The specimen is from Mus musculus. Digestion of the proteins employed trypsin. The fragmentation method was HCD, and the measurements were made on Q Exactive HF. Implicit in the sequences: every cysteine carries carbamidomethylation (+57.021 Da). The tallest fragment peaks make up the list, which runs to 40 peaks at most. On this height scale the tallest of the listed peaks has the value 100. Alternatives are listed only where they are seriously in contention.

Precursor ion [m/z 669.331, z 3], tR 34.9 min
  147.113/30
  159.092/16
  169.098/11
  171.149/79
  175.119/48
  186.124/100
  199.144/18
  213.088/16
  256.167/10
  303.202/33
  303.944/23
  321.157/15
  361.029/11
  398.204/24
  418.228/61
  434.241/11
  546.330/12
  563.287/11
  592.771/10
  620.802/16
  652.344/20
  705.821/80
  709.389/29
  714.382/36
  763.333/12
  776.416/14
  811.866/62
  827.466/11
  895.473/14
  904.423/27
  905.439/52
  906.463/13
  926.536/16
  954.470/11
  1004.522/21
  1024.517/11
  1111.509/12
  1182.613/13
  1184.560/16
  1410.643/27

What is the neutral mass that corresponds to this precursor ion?
First m/z − 1.00728, then × 3: 2004.971 Da.

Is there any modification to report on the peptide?
The answer is yes: deamidation on N14.

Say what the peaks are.
ion	m/z
int(GK)	186.124
y11++	705.821
a2+	171.149
y13++	811.866
y4+	418.228
y3+	303.202
y1+	147.113
y6+	709.389
y11+	1410.643
y15++	904.423
int(GKPD)	398.204
b2+	199.144
y9+	1184.560
int(PD)	213.088
imm W	159.092
y7+	895.473
y5+	546.330
y12++	763.333
b10+	1111.509
y8+	1024.517
y9++	592.771
b3+	256.167

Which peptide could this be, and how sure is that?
{"VVGKPDPECEWYKN(deam)GVK": "99%"}